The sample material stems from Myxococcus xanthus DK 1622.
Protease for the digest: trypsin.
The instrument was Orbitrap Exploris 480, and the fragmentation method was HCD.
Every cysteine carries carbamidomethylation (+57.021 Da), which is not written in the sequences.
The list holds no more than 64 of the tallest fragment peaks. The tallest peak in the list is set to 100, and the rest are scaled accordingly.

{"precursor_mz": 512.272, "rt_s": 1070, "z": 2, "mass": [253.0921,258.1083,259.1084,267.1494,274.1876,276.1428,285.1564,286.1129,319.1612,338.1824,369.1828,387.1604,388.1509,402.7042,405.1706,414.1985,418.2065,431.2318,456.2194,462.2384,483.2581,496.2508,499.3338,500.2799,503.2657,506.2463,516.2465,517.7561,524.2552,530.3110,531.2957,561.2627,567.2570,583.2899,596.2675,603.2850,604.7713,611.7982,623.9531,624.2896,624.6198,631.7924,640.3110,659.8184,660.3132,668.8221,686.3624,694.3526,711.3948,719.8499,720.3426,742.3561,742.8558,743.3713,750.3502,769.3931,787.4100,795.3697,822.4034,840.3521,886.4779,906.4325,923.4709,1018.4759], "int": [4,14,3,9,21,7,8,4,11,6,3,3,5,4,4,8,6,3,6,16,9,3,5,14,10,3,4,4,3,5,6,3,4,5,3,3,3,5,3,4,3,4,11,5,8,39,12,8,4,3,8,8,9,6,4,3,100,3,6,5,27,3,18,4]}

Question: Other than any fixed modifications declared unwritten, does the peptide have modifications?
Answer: No modification to report.

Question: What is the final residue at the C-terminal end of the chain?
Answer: The residue is arginine (R).

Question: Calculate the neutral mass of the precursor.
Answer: 1022.529 Da. Working: subtract the proton mass 1.00728 from the m/z, then multiply by 2.

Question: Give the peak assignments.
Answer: 274.19 y2; 500.28 y4; 686.36 y5; 787.41 y6; 886.48 y7; 338.18 b3; 750.35 b6; 483.26 y4-NH3; 769.39 y6-H2O; 506.25 b4-H2O; 503.27 precursor-H2O++

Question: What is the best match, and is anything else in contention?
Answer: HVTWPEVR
Certainty: 99%
Next best: none
Probable co-eluting peptide: GVQEFFGGGNQPDRVHDGK (4+, m/z 511.75): 285.16 b3; 319.16 y3; 414.20 b4; 456.22 y4; 561.26 b5; 711.39 y6; 923.47 y8